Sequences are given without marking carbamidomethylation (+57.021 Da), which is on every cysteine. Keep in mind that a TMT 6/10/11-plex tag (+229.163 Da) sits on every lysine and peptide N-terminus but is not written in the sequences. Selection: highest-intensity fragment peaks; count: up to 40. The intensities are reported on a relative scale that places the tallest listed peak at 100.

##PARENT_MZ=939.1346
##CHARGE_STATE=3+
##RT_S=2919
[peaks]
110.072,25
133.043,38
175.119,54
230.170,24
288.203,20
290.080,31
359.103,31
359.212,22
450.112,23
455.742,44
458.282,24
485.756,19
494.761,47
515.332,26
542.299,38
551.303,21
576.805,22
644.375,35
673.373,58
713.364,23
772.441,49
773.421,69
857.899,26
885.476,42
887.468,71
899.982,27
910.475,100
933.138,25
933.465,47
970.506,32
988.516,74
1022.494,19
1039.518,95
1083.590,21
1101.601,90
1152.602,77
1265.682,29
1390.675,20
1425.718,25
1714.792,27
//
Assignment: EVSQVDTICECLLEHEEQVLR
Chance of being right: 0.99
Modifications: only the fixed ones | Elemental formula: C115[13C]4H196N31[15N]O42S2 | Calculated monoisotopic mass: 2814.3731 Da | Precursor error: +3.2 ppm | Backbone bonds with an ion: 17 of 20 | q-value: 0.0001 | Measured neutral mass: 2814.382 Da | Residues the ladder does not order: S3-Q4, C9-E10, Q18-V19
Explained peaks: 910.48 = y7; 1039.52 = y8; 1101.60 = b8; 1152.60 = y9; 988.52 = b7; 887.47 = b6; 773.42 = y6; 673.37 = b4; 175.12 = y1; 772.44 = b5; 933.47 = prec-17^3; 455.74 = y7^2; 133.04 = imm(C(cam)); 644.38 = y5; 970.51 = b7-18; 290.08 = int. CE; 1265.68 = y10; 1714.79 = y13; 857.90 = y13^2; 515.33 = y4; 110.07 = imm(H); 933.14 = prec-18^3; 1425.72 = y11; 458.28 = b2; 230.17 = tag ion; 450.11 = int. CEC; 713.36 = y11^2; 359.21 = b1; 576.81 = y9^2; 1083.59 = b8-18; 1390.68 = b10; 288.20 = y2

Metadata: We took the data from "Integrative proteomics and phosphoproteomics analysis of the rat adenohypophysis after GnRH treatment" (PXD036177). This sample is of Rattus norvegicus origin. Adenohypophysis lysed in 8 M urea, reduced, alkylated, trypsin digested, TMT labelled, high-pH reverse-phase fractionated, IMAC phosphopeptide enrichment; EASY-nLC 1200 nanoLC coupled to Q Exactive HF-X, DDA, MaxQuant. Experimental condition: material: adenohypophysis; multiplexed conditions: negative control and GnRH (gonadorelin) treated. Digestion enzyme: trypsin. Precursor fragmentation: HCD.